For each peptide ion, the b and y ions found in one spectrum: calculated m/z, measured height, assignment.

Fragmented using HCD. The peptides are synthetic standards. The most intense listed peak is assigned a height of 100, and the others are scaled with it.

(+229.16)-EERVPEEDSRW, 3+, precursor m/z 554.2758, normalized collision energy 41
205.097 : 11 "y1" / 322.682 : 62 "b3²⁺" / 359.213 : 36 "b1" / 361.198 : 3 "y2" /
372.216 : 6 "b4²⁺" / 420.742 : 3 "b5²⁺" / 448.230 : 100 "y3" / 459.701 : 4 "y7²⁺" /
485.264 : 15 "b6²⁺" / 488.255 : 38 "b2" / 549.785 : 20 "b7²⁺" / 563.257 : 10 "y4" /
587.286 : 4 "y9²⁺" / 607.299 : 87 "b8²⁺" / 644.357 : 4 "b3" / 650.815 : 13 "b9²⁺" /
651.807 : 11 "y10²⁺" / 692.300 : 16 "y5" / 743.425 : 2 "b4" / 821.342 : 13 "y6" /
918.395 : 34 "y7" / 1017.464 : 5 "y8" / 1213.590 : 2 "b8" / 1300.622 : 1 "b9"

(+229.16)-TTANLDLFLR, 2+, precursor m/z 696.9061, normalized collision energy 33
175.119 : 38 "y1" / 288.203 : 5 "y2" / 331.218 : 19 "b1" / 432.266 : 9 "b2" /
435.271 : 4 "y3" / 503.303 : 9 "b3" / 548.355 : 100 "y4" / 617.346 : 14 "b4" /
663.382 : 4 "y5" / 730.430 : 9 "b5" / 776.466 : 4 "y6" / 845.457 : 92 "b6" /
890.509 : 5 "y7" / 958.541 : 24 "b7" / 961.547 : 8 "y8" / 1062.594 : 17 "y9" /
1105.609 : 15 "b8" / 1218.693 : 8 "b9"

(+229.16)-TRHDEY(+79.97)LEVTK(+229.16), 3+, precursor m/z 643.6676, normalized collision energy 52
244.163 : 13 "b2²⁺" / 312.693 : 12 "b3²⁺" / 331.218 : 20 "b1" / 370.206 : 100 "b4²⁺" /
376.276 : 59 "y1" / 434.727 : 57 "b5²⁺" / 477.323 : 53 "y2" / 487.319 : 24 "b2" /
556.242 : 25 "b6²⁺" / 576.392 : 21 "y3" / 624.378 : 5 "b3" / 705.434 : 9 "y4" /
739.405 : 18 "b4" / 868.447 : 6 "b5"

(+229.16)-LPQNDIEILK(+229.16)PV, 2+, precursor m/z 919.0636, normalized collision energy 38
215.139 : 7 "y2" / 343.254 : 100 "b1" / 440.307 : 3 "b2" / 568.366 : 5 "b3" /
572.397 : 25 "y3" / 682.409 : 3 "b4" / 685.481 : 16 "y4" / 747.940 : 2 "y11²⁺" /
797.435 : 22 "b5" / 798.565 : 9 "y5" / 811.998 : 38 "b10²⁺" / 910.520 : 8 "b6" /
927.608 : 9 "y6" / 1039.562 : 15 "b7" / 1040.692 : 3 "y7" / 1152.646 : 10 "b8" /
1155.719 : 2 "y8" / 1265.730 : 9 "b9" / 1269.762 : 3 "y9" / 1494.873 : 9 "y11"

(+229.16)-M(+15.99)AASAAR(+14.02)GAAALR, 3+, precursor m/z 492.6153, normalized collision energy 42
175.119 : 100 "y1" / 288.203 : 5 "y2" / 359.240 : 5 "y3" / 364.730 : 2 "y7²⁺" /
377.206 : 3 "b1" / 400.248 : 4 "y8²⁺" / 430.277 : 14 "y4" / 435.767 : 16 "y9²⁺" /
448.243 : 5 "b2" / 479.283 : 5 "y10²⁺" / 501.314 : 14 "y5" / 514.802 : 17 "y11²⁺" /
519.280 : 4 "b3" / 550.320 : 69 "y12²⁺" / 558.336 : 72 "y6" / 594.821 : 5 "b11²⁺" /
606.312 : 6 "b4" / 677.349 : 4 "b5"

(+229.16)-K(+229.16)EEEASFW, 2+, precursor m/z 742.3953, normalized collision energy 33
205.097 : 18 "y1" / 352.166 : 15 "y2" / 487.782 : 32 "b4²⁺" / 523.300 : 33 "b5²⁺" /
566.816 : 100 "b6²⁺" / 587.428 : 4 "b1" / 640.350 : 51 "b7²⁺" / 716.471 : 2 "b2" /
845.513 : 4 "b3" / 974.556 : 7 "b4" / 1045.593 : 9 "b5" / 1132.625 : 12 "b6" /
1279.693 : 3 "b7"

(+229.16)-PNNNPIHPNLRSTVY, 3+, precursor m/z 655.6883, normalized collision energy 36
182.081 : 12 "y1" / 281.150 : 1 "y2" / 313.169 : 3 "y5²⁺" / 441.266 : 9 "b2" /
475.259 : 2 "y8²⁺" / 508.777 : 4 "b7²⁺" / 543.788 : 5 "y9²⁺" / 555.309 : 27 "b3" /
625.330 : 6 "y5" / 648.857 : 2 "y11²⁺" / 669.352 : 100 "b4" / 738.414 : 5 "y6" /
766.405 : 14 "b5" / 852.457 : 10 "y7" / 879.489 : 26 "b6" / 949.510 : 68 "y8" /
1016.547 : 3 "b7" / 1086.569 : 20 "y9" / 1199.653 : 3 "y10" / 1296.706 : 3 "y11"

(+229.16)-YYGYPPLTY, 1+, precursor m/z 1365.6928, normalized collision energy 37
182.081 : 2 "y1" / 283.129 : 11 "y2" / 393.234 : 49 "b1" / 396.213 : 1 "y3" /
493.266 : 10 "y4" / 556.297 : 44 "b2" / 590.318 : 37 "y5" / 613.318 : 100 "b3" /
776.382 : 34 "b4" / 873.434 : 3 "b5"